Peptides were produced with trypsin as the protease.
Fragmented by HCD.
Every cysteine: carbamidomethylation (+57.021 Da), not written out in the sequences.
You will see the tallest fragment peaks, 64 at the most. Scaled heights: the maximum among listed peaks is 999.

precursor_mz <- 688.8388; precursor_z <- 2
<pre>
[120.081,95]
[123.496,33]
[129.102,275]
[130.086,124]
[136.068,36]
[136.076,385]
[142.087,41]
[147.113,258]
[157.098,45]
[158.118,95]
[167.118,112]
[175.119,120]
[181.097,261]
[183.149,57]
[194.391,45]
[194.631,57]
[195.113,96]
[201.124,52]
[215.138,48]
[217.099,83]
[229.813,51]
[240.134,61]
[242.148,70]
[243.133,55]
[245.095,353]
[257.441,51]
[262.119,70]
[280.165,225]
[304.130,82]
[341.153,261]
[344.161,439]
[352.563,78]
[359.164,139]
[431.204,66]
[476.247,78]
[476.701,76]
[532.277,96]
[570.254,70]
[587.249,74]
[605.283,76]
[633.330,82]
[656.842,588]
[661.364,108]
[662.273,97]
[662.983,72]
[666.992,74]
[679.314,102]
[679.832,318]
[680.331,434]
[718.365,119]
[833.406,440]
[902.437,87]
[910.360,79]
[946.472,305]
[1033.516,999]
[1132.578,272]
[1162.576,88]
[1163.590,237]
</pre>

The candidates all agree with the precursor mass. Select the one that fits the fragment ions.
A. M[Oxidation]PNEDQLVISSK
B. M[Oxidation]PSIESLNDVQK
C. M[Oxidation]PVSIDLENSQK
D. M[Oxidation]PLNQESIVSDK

C, i.e. M[Oxidation]PVSIDLENSQK.

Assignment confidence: 99%
Peak labels: [(129.10, "y1-H2O"), (130.09, "y1-NH3"), (147.11, "y1"), (181.10, "b2-CH4SO"), (201.12, "internal-SI"), (215.14, "internal-LE-CO"), (217.10, "a2"), (243.13, "internal-LE"), (245.10, "b2"), (280.17, "b3-CH4SO"), (344.16, "b3"), (431.20, "b4"), (476.25, "y4"), (605.28, "y5"), (656.84, "precursor-CH4SO²⁺"), (679.83, "precursor-H2O²⁺"), (680.33, "precursor-NH3²⁺"), (718.37, "y6"), (833.41, "y7"), (946.47, "y8"), (1033.52, "y9"), (1132.58, "y10")]